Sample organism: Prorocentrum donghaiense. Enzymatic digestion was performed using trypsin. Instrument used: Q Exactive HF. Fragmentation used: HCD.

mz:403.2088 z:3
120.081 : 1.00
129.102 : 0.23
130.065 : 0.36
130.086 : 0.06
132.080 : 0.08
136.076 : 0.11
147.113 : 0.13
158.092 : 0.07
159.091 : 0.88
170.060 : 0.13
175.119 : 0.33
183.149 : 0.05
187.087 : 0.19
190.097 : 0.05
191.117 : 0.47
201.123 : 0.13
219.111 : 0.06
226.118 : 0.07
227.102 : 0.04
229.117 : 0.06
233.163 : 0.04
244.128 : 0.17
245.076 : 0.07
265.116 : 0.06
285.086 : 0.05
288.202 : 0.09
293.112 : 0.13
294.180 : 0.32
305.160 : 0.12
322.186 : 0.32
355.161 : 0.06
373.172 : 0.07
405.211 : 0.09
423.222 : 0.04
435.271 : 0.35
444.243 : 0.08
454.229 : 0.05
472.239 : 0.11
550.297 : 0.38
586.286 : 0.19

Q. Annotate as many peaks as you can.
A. 175.119 [y1 +R]; 322.186 [y2 +F]; 435.271 [y3 +L]; 550.297 [y4 +D]; 244.128 [b2 +KD]; 373.172 [b3 +E]; 187.087 [b3++]; 472.239 [b4 +V]; 158.092 [y1-NH3]; 305.160 [y2-NH3]; 226.118 [b2-H2O]; 227.102 [b2-NH3]; 355.161 [b3-H2O]; 454.229 [b4-H2O]; 444.243 [a4]; 201.123 [internal-EV-CO]; 229.117 [internal-EV]; 245.076 [internal-DE]; 120.081 [imm(F)]; 159.091 [imm(W)]

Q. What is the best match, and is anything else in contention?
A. KDEVWDLFR
Match probability: 0.99